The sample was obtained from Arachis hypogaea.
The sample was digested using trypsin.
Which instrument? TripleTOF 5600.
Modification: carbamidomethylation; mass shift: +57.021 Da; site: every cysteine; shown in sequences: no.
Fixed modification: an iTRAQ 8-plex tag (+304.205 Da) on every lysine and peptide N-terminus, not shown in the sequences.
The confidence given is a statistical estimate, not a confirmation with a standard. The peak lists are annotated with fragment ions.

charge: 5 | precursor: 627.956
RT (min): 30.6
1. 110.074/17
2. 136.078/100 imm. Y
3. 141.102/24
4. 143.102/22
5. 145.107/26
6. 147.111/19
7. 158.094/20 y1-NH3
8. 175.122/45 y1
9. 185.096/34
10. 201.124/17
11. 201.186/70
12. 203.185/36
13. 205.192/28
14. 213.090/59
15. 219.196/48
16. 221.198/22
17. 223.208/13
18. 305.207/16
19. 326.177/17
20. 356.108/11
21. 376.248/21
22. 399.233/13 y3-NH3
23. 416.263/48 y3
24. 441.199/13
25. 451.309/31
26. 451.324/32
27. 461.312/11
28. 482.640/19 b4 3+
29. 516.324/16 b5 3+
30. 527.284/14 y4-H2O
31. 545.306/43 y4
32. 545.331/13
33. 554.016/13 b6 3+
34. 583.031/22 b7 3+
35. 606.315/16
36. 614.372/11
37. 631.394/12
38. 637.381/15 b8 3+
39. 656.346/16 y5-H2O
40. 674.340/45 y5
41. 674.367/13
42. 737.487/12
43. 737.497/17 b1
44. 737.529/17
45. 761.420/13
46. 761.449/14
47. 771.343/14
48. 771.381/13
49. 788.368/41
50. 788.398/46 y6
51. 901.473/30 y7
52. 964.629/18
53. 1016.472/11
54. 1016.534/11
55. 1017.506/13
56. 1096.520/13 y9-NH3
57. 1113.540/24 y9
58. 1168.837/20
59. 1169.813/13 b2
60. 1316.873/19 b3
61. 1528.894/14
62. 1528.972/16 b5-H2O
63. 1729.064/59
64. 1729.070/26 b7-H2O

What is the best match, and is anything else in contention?
KKFETLSYLPDLNEEQLR
Conf.: 99%

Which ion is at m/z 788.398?
For m/z 788.398, the assignment is y6: the last 6 residues (NEEQLR), charge 1+.

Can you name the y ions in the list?
y1, y3, y4, y5, y6, y7 and y9.